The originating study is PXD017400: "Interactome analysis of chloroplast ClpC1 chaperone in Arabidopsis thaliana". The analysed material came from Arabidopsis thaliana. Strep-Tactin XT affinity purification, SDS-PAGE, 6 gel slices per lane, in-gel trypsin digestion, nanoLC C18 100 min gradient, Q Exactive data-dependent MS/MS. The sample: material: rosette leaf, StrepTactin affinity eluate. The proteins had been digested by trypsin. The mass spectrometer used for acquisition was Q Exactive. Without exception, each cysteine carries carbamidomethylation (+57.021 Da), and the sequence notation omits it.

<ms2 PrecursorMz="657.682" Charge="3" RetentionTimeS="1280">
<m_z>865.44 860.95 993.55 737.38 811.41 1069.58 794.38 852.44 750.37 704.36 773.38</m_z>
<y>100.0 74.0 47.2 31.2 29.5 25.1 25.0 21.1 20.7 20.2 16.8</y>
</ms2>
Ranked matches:
- HIVVDDDALKQQYSLAR, probability 0.90
Elemental formula: C86H139N25O28
Bond coverage: 7 of 16
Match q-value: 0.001
Order not fixed by the main ion series: H1-I2, V4-D5, A8-L9, Q12-R17
Fragment assignments: 737.38 -> y6 | 865.44 -> y7 | 993.55 -> y8 | 704.36 -> y12 2+ | 811.41 -> y14 2+ | 860.95 -> y15 2+ | 794.38 -> b7 | 852.44 -> y15-NH3 2+